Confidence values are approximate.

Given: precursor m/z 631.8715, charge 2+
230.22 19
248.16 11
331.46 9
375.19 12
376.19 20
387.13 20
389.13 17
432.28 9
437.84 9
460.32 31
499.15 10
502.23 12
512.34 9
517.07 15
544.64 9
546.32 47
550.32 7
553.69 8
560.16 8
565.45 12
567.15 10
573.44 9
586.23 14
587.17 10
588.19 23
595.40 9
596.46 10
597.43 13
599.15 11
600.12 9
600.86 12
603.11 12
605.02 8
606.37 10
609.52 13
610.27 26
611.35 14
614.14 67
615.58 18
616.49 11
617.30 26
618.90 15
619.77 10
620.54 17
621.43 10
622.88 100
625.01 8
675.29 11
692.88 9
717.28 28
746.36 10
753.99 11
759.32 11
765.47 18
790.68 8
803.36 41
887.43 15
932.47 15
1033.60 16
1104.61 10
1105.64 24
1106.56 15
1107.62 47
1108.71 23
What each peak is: 376.19 is y1 | 546.32 is y2 | 675.29 is y3 | 746.36 is y4 | 803.36 is y5 | 932.47 is y6 | 460.32 is b2 | 517.07 is b3 | 588.19 is b4 | 717.28 is b5 | 887.43 is b6 | 499.15 is b3-H2O | 432.28 is a2 | 560.16 is a4 | 622.88 is prec-H2O(2+)
Assignment: [TMT6plex]-TEGAEK[Acetyl]K[TMT6plex]
Chance of being right: 99%
Lower-ranked matches: n/a
Modified residues: a TMT 6/10/11-plex tag on the N-terminus, acetylation on K6 and a TMT 6/10/11-plex tag on K7
Molecular formula: C49[13C]8H97N11[15N]2O18
Error: +0.1 ppm
Explained intensity: 35%
Bond coverage: 6 of 6
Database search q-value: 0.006
Species: Homo sapiens
Neutral mass: 1261.728 Da
Residues whose order the peaks leave open: none

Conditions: Species: Homo sapiens. Conditions of this sample: material: cells; health: high grade serous ovarian cancer; extract: acetyl-lysine peptide enrichment (acetylome); multiplexed conditions: cell line pairs (platinum-sensitive and resistant), carboplatin 8 h, 24 h or vehicle, plus bridge channel. Digestion was done with trypsin. MS2 spectra: CID, acquired on Orbitrap Fusion. Fragments were measured at unit resolution, so match them within 0.5 m/z.